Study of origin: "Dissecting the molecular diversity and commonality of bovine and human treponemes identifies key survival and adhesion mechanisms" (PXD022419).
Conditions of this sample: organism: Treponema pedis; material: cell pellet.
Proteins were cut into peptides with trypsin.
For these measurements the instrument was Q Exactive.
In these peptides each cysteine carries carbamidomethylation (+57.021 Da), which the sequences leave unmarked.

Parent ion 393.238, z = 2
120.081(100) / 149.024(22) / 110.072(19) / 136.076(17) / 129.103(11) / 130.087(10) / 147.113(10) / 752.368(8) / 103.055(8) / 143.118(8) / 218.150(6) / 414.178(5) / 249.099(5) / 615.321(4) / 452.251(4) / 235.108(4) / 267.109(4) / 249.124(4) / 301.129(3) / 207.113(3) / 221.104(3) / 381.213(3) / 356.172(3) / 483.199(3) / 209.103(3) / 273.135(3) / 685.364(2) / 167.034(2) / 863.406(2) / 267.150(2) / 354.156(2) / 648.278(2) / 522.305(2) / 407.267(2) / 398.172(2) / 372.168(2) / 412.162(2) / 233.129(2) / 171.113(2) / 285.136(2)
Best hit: GLAHFLK - tentative
Peak assignments:
120.081(100) immonium F / 149.024(22) ? / 110.072(19) immonium H / 136.076(17) ? / 129.103(11) y1-H2O / 130.087(10) y1-NH3 / 147.113(10) y1 / 752.368(8) ? / 103.055(8) ? / 143.118(8) a2 / 218.150(6) ? / 414.178(5) ? / 249.099(5) ? / 615.321(4) ? / 452.251(4) ? / 235.108(4) ? / 267.109(4) ? / 249.124(4) ? / 301.129(3) ? / 207.113(3) ? / 221.104(3) ? / 381.213(3) ? / 356.172(3) int. AHF / 483.199(3) ? / 209.103(3) int. AH / 273.135(3) ? / 685.364(2) ? / 167.034(2) ? / 863.406(2) ? / 267.150(2) ? / 354.156(2) ? / 648.278(2) ? / 522.305(2) ? / 407.267(2) y3 / 398.172(2) ? / 372.168(2) ? / 412.162(2) ? / 233.129(2) ? / 171.113(2) b2 / 285.136(2) int. HF